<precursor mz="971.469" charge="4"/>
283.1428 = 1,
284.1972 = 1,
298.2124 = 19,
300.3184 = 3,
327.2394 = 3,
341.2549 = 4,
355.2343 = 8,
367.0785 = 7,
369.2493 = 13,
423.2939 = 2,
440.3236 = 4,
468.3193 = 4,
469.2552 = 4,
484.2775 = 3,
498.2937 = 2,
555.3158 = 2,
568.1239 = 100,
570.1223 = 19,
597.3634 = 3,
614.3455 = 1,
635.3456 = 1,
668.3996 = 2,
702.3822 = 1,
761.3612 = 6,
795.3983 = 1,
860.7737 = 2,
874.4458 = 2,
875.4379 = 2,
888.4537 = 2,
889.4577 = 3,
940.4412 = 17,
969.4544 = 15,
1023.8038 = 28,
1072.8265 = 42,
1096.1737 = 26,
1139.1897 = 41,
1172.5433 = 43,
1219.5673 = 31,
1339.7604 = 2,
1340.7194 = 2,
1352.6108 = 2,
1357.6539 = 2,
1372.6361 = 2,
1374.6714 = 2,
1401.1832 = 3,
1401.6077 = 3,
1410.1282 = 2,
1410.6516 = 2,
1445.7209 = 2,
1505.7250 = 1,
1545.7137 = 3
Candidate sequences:
1. LLAAVEAFYSPPSHDRPRNSEGWEQNGLYEFFR, 90%
Formula: C177H252N48O52; Monoisotopic mass: 3881.8550 Da; Species: Mus musculus; Stretches of unproven order: F8-E21, G22-G27, Y29-E30, F31-R33
Annotation:
* 298.2124 = b3
* 341.2549 = a4
* 355.2343 = int LAAV
* 369.2493 = b4
* 440.3236 = a5
* 468.3193 = b5
* 469.2552 = y3
* 597.3634 = b6
* 668.3996 = b7
* 761.3612 = y5
* 874.4458 = y6
* 1096.1737 = y27+++
* 1139.1897 = y28+++
* 1219.5673 = y31+++
* 1352.6108 = y22-NH3++
* 1545.7137 = y12

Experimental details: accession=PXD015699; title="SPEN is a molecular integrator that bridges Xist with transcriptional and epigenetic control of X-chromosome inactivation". The sample was taken from Mus musculus. The sample: material: nuclear extract; extract: GFP-trap immunoprecipitate. Peptides were produced with trypsin as the protease. The fragmentation method was HCD, and the measurements were made on Q Exactive HF-X.